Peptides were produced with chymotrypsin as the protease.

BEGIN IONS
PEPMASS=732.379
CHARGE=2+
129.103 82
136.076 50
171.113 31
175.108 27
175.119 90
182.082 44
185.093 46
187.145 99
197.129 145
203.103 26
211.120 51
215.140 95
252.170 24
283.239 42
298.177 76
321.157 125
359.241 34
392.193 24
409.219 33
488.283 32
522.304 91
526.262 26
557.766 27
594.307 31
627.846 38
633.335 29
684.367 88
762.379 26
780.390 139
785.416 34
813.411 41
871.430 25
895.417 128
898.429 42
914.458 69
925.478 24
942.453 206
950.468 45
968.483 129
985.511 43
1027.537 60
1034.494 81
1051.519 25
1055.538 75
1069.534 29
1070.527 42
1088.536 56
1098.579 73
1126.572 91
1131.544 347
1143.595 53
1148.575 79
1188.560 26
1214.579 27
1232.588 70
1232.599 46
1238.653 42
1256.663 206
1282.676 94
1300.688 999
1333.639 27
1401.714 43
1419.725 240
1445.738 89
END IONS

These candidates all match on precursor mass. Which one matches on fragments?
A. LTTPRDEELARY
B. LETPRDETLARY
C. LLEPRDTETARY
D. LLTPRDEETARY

A

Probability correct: 0.99
Peaks accounted for: y1 (182.082), y3 (409.219), y4 (522.304), y6 (780.390), y7 (895.417), y8 (1051.519), y8^2 (526.262), y9 (1148.575), b2 (215.140), b6 (684.367), b7 (813.411), b8 (942.453), b9 (1055.538), b10 (1126.572), b11 (1282.676), y2-NH3 (321.157), y3-NH3 (392.193), y5-H2O (633.335), y6-H2O (762.379), y8-NH3 (1034.494), y9-NH3 (1131.544), y10-NH3 (1232.588), y11-NH3 (1333.639), b2-H2O (197.129), b3-H2O (298.177), a2 (187.145), a7 (785.416), a8 (914.458), a9 (1027.537), a10 (1098.579), int. TT-CO (175.108), int. TT-H2O (185.093), int. TT (203.103), imm(Y) (136.076)